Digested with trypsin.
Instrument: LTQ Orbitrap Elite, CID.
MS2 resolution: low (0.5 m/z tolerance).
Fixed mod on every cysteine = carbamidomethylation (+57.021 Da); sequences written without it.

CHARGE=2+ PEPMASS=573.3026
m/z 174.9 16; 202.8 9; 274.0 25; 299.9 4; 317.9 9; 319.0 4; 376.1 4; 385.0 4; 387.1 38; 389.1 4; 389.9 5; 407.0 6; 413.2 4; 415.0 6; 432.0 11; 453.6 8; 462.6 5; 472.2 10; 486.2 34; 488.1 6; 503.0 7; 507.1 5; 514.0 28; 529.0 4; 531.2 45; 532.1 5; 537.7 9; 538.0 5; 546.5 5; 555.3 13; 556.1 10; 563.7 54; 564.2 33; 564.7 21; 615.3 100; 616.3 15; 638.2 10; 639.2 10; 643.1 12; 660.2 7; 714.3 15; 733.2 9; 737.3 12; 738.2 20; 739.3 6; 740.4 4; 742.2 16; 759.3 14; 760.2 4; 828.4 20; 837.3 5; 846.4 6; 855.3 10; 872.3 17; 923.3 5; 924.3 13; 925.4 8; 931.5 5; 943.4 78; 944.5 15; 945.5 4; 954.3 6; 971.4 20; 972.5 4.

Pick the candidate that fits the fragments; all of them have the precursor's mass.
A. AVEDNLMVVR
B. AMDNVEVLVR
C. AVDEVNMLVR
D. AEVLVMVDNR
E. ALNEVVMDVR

AMDNVEVLVR, labeled B. Matching b and y ions: 10 for A, 19 for B, 10 for C, 12 for D and 6 for E.

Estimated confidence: high, 99%
Annotation: [(174.9, "a2 or y1"), (202.8, "b2"), (274.0, "y2"), (299.9, "b3-H2O"), (317.9, "b3"), (387.1, "y3"), (415.0, "b4-NH3"), (432.0, "b4"), (472.2, "y8++"), (486.2, "y4"), (514.0, "b5-NH3"), (531.2, "b5"), (532.1, "b5 isotope"), (537.7, "y9++"), (564.2, "p-H2O++"), (615.3, "y5"), (616.3, "y5 isotope"), (643.1, "b6-NH3"), (660.2, "b6"), (714.3, "y6"), (742.2, "b7-NH3"), (759.3, "b7"), (760.2, "b7 isotope"), (828.4, "y7"), (855.3, "b8-NH3"), (872.3, "b8"), (943.4, "y8"), (944.5, "y8 isotope"), (954.3, "b9-NH3"), (971.4, "b9"), (972.5, "b9 isotope")]